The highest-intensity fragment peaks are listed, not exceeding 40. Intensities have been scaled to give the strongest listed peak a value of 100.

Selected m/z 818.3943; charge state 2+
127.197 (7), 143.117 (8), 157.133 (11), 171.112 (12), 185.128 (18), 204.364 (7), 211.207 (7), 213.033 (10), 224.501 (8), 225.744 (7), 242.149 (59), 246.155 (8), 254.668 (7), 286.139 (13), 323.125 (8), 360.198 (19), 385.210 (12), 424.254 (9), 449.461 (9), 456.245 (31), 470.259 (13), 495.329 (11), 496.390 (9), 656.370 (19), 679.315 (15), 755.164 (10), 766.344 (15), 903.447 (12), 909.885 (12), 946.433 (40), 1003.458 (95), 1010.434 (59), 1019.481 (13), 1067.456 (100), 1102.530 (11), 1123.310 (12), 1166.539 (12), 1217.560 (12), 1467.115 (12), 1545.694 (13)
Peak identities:
y2: 246.155
y3: 360.198
y6: 679.315
y7: 766.344
y9: 1010.434
y10: 1067.456
b2: 185.128
b3: 242.149
b5: 470.259
y9-64: 946.433
y10-64: 1003.458
y11-64: 1102.530
y12-64: 1217.560
a2: 157.133
internal LG-28: 143.117
internal LG: 171.112
internal GLD: 286.139
internal GLDV: 385.210
Best hit: ALGLDVGPM[Oxidation]SGFDNAR
Estimated probability: 99%
PTMs: oxidation on M9; Formula: C69H110N20O24S; Theoretical neutral mass: 1634.7723 Da; Precursor mass error: +1.1 ppm; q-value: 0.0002; Protein match: Putative NADH dehydrogenase/NAD(P)H nitroreductase THSYN_20895 (THSYN_20895, A0A2K8UC64); Neutral mass: 1634.774 Da; Order not shown by the fragments: A1-L2, L4-D5, P8-M9, G11-D13, A15-R16

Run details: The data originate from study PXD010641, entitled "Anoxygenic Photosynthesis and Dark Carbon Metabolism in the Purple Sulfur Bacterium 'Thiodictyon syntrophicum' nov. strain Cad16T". The material is from Candidatus Thiodictyon syntrophicum str. Cad16. Sample conditions: strain: Cad16T; genome: GCA_002813775.1; material: cells from in situ dialysis bag culture; medium: autotrophic Pfennig's medium II; setting: Lake Cadagno chemocline, in situ. Digestion: trypsin. Spectra were recorded on Q Exactive using HCD fragmentation.